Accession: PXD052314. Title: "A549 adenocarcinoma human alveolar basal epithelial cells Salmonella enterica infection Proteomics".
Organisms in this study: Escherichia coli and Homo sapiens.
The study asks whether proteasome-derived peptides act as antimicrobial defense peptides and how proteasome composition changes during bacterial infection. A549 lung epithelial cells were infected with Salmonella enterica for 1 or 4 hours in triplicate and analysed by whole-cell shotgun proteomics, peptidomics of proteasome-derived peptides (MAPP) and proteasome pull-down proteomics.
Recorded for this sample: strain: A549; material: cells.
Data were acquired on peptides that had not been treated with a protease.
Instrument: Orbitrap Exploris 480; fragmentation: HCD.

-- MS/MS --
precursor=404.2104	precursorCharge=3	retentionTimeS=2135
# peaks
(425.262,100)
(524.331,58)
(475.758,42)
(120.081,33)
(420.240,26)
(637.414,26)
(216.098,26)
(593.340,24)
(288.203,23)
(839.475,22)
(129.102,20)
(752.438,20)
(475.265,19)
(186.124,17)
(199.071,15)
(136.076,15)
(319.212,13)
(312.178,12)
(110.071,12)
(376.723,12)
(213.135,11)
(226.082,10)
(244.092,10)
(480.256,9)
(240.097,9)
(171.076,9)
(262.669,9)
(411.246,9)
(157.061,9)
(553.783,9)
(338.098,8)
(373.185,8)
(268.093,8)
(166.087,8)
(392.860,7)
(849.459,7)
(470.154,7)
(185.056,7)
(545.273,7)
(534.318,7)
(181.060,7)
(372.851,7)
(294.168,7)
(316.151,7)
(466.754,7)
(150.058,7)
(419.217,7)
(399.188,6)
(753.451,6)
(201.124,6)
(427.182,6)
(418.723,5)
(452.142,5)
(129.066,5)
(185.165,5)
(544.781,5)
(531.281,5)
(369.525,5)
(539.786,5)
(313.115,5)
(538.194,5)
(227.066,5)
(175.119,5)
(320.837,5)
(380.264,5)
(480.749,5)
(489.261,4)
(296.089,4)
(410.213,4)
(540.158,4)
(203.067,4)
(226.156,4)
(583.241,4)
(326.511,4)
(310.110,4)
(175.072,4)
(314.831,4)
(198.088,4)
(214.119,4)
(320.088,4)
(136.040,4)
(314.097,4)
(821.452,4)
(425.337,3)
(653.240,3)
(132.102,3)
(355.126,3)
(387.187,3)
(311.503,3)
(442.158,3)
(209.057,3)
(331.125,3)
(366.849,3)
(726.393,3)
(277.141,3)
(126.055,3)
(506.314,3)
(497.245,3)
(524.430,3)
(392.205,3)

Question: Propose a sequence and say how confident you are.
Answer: NEQSDLVHRI
Certainty: almost certain, 99%
Also possible: none

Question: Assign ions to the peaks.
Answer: y1 at 132.102 | y2 at 288.203 | y3 at 425.262 | y3 2+ at 213.135 | y4 at 524.331 | y4 2+ at 262.669 | y5 at 637.414 | y5 2+ at 319.212 | y6 at 752.438 | y6 2+ at 376.723 | y7 at 839.475 | y7 2+ at 420.240 | b2 at 244.092 | y8-H2O 2+ at 475.265 | y8-NH3 2+ at 475.758 | y9-H2O 2+ at 539.786 | b2-H2O at 226.082 | b2-NH3 at 227.066 | b3-NH3 at 355.126 | b4-NH3 at 442.158 | a2 at 216.098 | int. SD-CO at 175.072 | int. SD-H2O at 185.056 | int. SD at 203.067 | int. HR at 294.168 | int. QSD-H2O at 313.115 | int. SDL at 316.151 | int. QSD at 331.125 | imm H at 110.071

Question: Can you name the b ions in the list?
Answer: b2.

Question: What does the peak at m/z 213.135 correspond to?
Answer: m/z 213.135 is labelled y3 2+, which refers to the last 3 residues (HRI), charge 2+.

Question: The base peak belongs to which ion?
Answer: mz=425.262; ion=y3; description=the last 3 residues (HRI), charge 1+